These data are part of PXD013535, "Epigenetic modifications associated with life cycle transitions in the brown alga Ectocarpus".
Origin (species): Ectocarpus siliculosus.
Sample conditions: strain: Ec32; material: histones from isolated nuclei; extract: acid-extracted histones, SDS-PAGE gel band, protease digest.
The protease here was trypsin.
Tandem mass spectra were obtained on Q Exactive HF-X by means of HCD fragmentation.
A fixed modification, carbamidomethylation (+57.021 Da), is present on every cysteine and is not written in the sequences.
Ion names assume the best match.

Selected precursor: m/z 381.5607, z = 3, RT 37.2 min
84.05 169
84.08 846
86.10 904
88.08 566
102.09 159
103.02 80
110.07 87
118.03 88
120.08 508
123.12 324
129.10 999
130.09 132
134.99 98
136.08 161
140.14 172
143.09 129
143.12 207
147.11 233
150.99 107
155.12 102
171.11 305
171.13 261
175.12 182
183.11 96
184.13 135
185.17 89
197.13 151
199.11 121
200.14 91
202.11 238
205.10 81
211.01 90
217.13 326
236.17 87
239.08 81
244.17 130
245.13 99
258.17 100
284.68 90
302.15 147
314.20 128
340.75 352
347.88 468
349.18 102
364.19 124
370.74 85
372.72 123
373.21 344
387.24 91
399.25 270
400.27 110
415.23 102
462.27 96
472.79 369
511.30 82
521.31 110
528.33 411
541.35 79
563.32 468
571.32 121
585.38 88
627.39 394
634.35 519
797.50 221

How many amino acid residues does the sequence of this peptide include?
Peptide length = 10 residues.

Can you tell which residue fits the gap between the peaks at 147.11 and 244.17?
That is a gap of 97.06, so it matches proline (P) (residue mass 97.05).

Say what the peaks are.
147.11 [y(1)]; 244.17 [y(2)]; 528.33 [y(4)]; 627.39 [y(5)]; 314.20 [y(5)^2]; 370.74 [y(6)^2]; 797.50 [y(7)]; 399.25 [y(7)^2]; 472.79 [y(8)^2]; 521.31 [y(9)^2]; 347.88 [y(9)^3]; 199.11 [b(2)]; 129.10 [y(1)-H2O]; 130.09 [y(1)-NH3]; 511.30 [y(4)-NH3]; 171.11 [a(2)]; 302.15 [int PFG]; 415.23 [int PFGI]; 84.05 [immonium Q-NH3]; 84.08 [immonium K-NH3]; 86.10 [immonium L/I]; 120.08 [immonium F]

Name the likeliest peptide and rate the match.
TPFGIVQRPK - confident, 99%